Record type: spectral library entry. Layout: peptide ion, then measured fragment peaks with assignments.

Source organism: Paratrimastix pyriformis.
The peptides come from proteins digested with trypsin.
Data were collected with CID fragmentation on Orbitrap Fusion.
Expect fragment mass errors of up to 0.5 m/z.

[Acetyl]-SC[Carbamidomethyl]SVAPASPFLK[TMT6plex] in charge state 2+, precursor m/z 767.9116
250.2 (2)
268.2 (6)
272.1 (3) [b2-18]
329.1 (1)
359.2 (8) [b3-18]
376.4 (5) [y1]
436.2 (2)
440.1 (2)
448.1 (2)
458.2 (30) [b4-18]
475.2 (2)
476.2 (27) [b4]
477.4 (3) [b4 M+1]
489.4 (4) [y2]
494.8 (4)
529.2 (2) [b5-18]
530.3 (6)
545.7 (2)
546.5 (2)
547.2 (46) [b5]
548.2 (4) [b5 M+1]
602.9 (1)
614.1 (4)
623.4 (2)
631.8 (2)
644.1 (2)
657.2 (1)
662.1 (2)
670.0 (3)
674.4 (3)
679.6 (2)
684.5 (1)
691.4 (2)
699.6 (2)
708.4 (2)
712.3 (6)
713.3 (6)
715.2 (4) [b7]
718.9 (1)
719.9 (2)
725.3 (2)
727.8 (5)
729.1 (2)
733.4 (22) [y4]
734.7 (3)
735.9 (16)
740.8 (3)
743.3 (2)
744.1 (2)
745.8 (2)
747.5 (7)
748.2 (7)
750.9 (5)
753.2 (2)
754.4 (2)
756.2 (4)
756.8 (3)
757.8 (4)
758.8 (6)
778.7 (2)
780.3 (5)
782.4 (5)
785.4 (1)
788.2 (2)
789.2 (2)
794.7 (2)
802.3 (9) [b8]
817.0 (5)
818.8 (2)
820.4 (11) [y5]
827.3 (4)
828.1 (3)
840.5 (3)
841.3 (3)
842.5 (1)
860.0 (1)
864.4 (3)
865.1 (2)
871.2 (6)
886.1 (2)
899.3 (2)
904.0 (4)
907.7 (1)
919.4 (2)
924.3 (1)
957.7 (16)
958.6 (1)
968.9 (4)
970.6 (2) [y7-18]
987.5 (1)
988.7 (100) [y7]
990.4 (4)
991.1 (5)
992.3 (2)
1039.6 (1)
1059.7 (53) [y8]
1060.8 (4) [y8 M+1]
1062.3 (1)
1082.6 (2)
1159.6 (2)
Probability correct: 0.99

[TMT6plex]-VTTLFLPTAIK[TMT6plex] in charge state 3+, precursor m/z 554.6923
181.1 (5)
184.2 (10)
211.1 (6)
229.1 (4)
230.2 (8)
247.1 (49)
248.1 (22)
336.4 (7)
358.0 (6)
360.2 (63)
361.3 (11)
362.5 (6)
370.6 (53)
371.4 (10)
375.3 (5)
376.3 (48) [y1]
377.3 (7) [y1 M+1]
379.9 (61) [y5(2+)]
380.9 (5)
396.5 (12) [b5(2+)]
408.4 (9)
412.5 (16)
429.7 (7)
448.7 (6)
452.7 (23) [b6(2+)]
457.9 (6)
460.6 (5)
461.7 (5)
471.5 (6)
473.3 (5)
475.2 (5)
477.3 (8)
489.2 (45) [y2]
490.3 (9) [y2 M+1]
493.2 (4)
496.7 (4)
498.1 (6)
501.6 (5)
502.3 (4)
504.0 (4)
504.7 (9)
505.3 (6)
510.4 (7)
511.6 (12)
514.7 (7)
516.8 (5)
517.4 (10)
518.6 (5)
522.5 (5)
523.4 (18)
525.9 (7)
526.7 (12)
527.9 (5)
536.4 (6)
537.1 (10)
538.2 (9)
539.1 (14)
540.1 (15)
542.5 (13)
545.6 (58)
546.3 (20)
547.0 (7)
547.7 (7)
548.7 (36) [p-18(3+)]
560.3 (6) [y3]
572.8 (5)
578.3 (92) [b9-18(2+)]
579.6 (7)
587.2 (21) [b9(2+)]
588.0 (13)
589.1 (5)
595.4 (6)
635.0 (15) [b10-18(2+)]
637.0 (6)
638.3 (5)
644.0 (30) [b10(2+)]
646.5 (7)
650.4 (5)
651.2 (8)
655.3 (6)
671.4 (10)
693.7 (6)
699.8 (4)
709.0 (5)
740.4 (10)
748.3 (47)
749.4 (30)
752.3 (7)
758.3 (13) [y5]
788.9 (6)
791.2 (10) [b5]
791.9 (6)
808.1 (5)
861.6 (100)
862.5 (44)
863.7 (8)
880.3 (5)
904.5 (58) [b6]
905.3 (11) [b6 M+1]
943.4 (5)
Probability correct: 0.98

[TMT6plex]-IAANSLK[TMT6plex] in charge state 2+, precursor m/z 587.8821
173.2 (2)
186.2 (3)
188.2 (1)
229.2 (2)
230.2 (48)
248.3 (2)
274.3 (1)
314.3 (2)
315.3 (22) [a1]
342.2 (2)
343.3 (41) [b1]
359.0 (1)
376.2 (28) [y1]
376.9 (2)
386.2 (5) [a2]
406.5 (1)
414.3 (27) [b2]
457.3 (3) [a3]
485.3 (22) [b3]
489.3 (12) [y2]
493.3 (2)
502.3 (3)
504.2 (2)
510.4 (6)
513.3 (2)
514.2 (2)
520.0 (1)
523.5 (2)
524.4 (2)
525.7 (2)
531.3 (2)
534.2 (2)
542.3 (2)
543.1 (3)
556.0 (4)
557.2 (8)
560.7 (2)
562.4 (2)
565.1 (5)
565.8 (4)
566.7 (4)
568.3 (3)
570.1 (7)
571.4 (12)
572.6 (5)
573.7 (1)
576.3 (18) [y3]
577.3 (3) [y3 M+1]
579.1 (64) [p-18(2+)]
580.3 (5)
581.8 (4)
599.2 (14) [b4]
614.3 (2)
626.8 (1)
628.3 (2)
632.3 (3)
656.4 (2)
658.3 (3) [a5]
660.1 (2)
668.4 (2) [b5-18]
671.3 (1)
673.4 (3) [y4-17]
684.6 (2)
686.3 (13) [b5]
690.3 (33) [y4]
692.2 (2)
701.3 (2)
742.0 (1)
742.8 (2)
744.0 (2)
757.8 (2)
761.4 (30) [y5]
762.4 (2) [y5 M+1]
771.3 (3)
775.4 (1)
781.5 (5) [b6-18]
794.2 (1)
799.4 (15) [b6]
802.2 (2)
804.1 (1)
806.9 (1)
814.3 (2) [y6-18]
815.6 (3)
816.6 (1)
817.4 (6)
830.4 (2)
831.5 (2)
832.6 (100) [y6]
842.3 (1)
929.4 (1)
945.7 (19)
999.7 (2)
1000.7 (2)
1002.5 (8)
1003.5 (3)
1016.5 (9)
1017.4 (10)
1018.4 (8)
1019.6 (64)
1020.7 (44)
Probability correct: 0.99